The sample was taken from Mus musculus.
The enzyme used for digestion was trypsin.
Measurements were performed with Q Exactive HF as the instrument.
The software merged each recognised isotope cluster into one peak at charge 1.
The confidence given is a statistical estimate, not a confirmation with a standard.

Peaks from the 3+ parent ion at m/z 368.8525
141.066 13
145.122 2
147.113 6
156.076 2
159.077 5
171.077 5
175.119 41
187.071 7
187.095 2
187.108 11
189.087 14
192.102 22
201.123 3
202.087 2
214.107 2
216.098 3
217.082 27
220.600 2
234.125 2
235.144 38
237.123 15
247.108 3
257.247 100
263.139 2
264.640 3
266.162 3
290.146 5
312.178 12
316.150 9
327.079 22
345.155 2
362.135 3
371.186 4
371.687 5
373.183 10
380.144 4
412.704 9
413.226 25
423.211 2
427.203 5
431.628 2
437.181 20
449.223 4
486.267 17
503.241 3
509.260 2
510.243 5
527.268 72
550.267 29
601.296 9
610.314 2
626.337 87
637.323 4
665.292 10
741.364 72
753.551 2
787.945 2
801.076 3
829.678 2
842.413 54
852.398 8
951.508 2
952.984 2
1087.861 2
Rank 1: VYTDVNTHR - high, 99%
Mods: none; Formula: C47H73N15O16; Calculated mass: 1103.5360 Da; Share of listed intensity explained: 56%; Bond coverage: 8 of 8; Protein match: Casein kinase II subunit alpha (Csnk2a1, Q60737); Taxon: Mus musculus; Measured neutral mass: 1103.536 Da; Order taken from the database: none
Annotated peaks: {"y1": 175.119, "TD-CO internal": 189.087, "NT internal": 216.098, "TD internal": 217.082, "a2": 235.144, "b2": 263.139, "y2": 312.178, "TDV internal": 316.150, "YTD-H2O internal": 362.135, "y6²⁺": 371.186, "YTD internal": 380.144, "y7-H2O²⁺": 412.704, "y3": 413.226, "y8²⁺": 503.241, "y4-H2O": 509.260, "y4-NH3": 510.243, "y4": 527.268, "y5": 626.337, "y6": 741.364, "y7": 842.413}